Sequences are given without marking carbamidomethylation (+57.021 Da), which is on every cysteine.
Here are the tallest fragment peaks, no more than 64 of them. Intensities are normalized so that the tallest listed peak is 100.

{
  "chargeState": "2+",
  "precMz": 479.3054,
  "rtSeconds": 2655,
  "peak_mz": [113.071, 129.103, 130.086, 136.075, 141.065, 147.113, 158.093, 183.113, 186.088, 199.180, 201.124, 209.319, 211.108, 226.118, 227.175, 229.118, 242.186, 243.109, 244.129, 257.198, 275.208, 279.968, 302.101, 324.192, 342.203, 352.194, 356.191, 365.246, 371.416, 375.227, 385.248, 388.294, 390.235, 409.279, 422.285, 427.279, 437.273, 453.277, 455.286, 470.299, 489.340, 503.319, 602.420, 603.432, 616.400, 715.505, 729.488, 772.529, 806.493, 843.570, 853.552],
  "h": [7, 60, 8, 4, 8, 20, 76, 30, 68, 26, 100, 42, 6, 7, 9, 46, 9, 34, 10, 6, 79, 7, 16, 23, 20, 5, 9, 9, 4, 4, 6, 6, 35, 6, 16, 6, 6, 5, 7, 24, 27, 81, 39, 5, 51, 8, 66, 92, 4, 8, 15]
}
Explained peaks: 147.113 y1+, 275.208 y2+, 388.294 y3+, 489.340 y4+, 602.420 y5+, 715.505 y6+, 772.529 y7+, 843.570 y8+, 422.285 y8++, 186.088 b2+, 243.109 b3+, 356.191 b4+, 129.103 y1-H2O+, 130.086 y1-NH3+, 257.198 y2-H2O+, 158.093 a2+, 470.299 precursor-H2O++, 199.180 LI-CO internal, 227.175 LI internal, 242.186 LK internal, 385.248 GLIT internal
Possible sequences:
#1 NAGLITLKK, 90%
Modifications: none; Molecular formula: C43H80N12O12; Share of listed intensity explained: 50%; Bond coverage: 8 of 8; Order not fixed by the main ion series: none
Another precursor seems to contribute: EVLIIDKK, charge 2, m/z 479.30; its peaks: 229.118 b2+, 342.203 b3+, 390.235 y3+, 455.286 b4+, 503.319 y4+, 616.400 y5+, 729.488 y6+

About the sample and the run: Label-free proteomics of water kefir lactic acid bacteria (Lactobacillus nagelii and Lactobacillus hordei) grown alone or in co-culture with Saccharomyces cerevisiae, to predict metabolic exchange between bacteria and yeast. Cultures were grown in water kefir medium for 10 h in triplicate; this dataset holds a single-culture L. hordei run. Sample conditions: organism: Liquorilactobacillus hordei; strain: TMW 1.1822; material: whole culture cells; treatment: none (single culture); time: 10 hour; medium: water kefir medium. Protein digestion was performed with trypsin. How were the spectra acquired? On Q Exactive HF, using HCD.